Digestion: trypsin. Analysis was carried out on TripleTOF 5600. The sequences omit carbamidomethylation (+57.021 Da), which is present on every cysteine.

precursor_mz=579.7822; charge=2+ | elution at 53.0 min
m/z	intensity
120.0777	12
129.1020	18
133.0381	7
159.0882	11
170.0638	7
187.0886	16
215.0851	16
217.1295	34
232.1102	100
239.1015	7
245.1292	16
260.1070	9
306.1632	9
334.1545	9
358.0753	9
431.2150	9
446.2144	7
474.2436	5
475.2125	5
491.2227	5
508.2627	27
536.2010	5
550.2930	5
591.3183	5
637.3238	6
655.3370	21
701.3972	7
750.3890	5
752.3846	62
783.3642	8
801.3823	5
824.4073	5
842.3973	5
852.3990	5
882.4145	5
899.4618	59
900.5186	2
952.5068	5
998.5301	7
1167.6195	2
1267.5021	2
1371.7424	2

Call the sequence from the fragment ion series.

Precursor m/z 579.7822 at 2+ works out to 1157.550 Da neutral mass.

y fragments, read from the C-terminus, starting with one water and one proton (19.018):
y ion 508.2627: +489.2449 = residues not identified by this step
y ion 655.3370: +147.0743 = F
y ion 752.3846: +97.0476 = P
y ion 899.4618: +147.0772 = F
y ion 998.5301: +99.0683 = V
MH+ exceeds the last y ion by 160.03, corresponding to C(+57.02)

What the steps support is CVFPF[489.2449]; they leave the rest open.

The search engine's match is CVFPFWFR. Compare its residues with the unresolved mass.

489.2449 Da is WFR, whose residues add up to 489.249.
Calculated mass 1157.548 Da; observed 1157.550 Da.

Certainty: almost certain, 99%
Identified fragments: 508.2627 y3 | 655.3370 y4 | 752.3846 y5 | 899.4618 y6 | 998.5301 y7 | 260.1070 b2 | 637.3238 y4-H2O | 882.4145 y6-NH3 | 232.1102 a2 | 245.1292 internal-FP | 306.1632 internal-FW-CO | 334.1545 internal-FW